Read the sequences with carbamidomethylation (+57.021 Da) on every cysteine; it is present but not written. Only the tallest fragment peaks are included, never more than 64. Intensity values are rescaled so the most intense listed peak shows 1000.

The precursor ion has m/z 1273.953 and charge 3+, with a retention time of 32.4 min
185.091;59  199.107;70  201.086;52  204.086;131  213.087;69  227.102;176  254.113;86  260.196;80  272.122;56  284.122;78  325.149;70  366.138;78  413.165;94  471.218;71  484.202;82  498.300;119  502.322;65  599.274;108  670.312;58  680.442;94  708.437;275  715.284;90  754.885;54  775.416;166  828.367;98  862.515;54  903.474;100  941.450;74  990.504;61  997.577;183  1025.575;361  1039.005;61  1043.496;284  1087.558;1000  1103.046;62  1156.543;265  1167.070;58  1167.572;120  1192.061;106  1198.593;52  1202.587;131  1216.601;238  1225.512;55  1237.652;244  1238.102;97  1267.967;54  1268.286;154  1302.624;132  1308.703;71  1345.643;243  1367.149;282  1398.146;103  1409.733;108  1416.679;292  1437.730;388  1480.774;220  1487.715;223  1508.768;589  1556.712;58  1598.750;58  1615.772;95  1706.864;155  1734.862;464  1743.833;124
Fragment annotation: none
Ranking: unknown
Neutral mass: 3818.837 Da

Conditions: Protease for the digest: trypsin. The fragments were produced by HCD.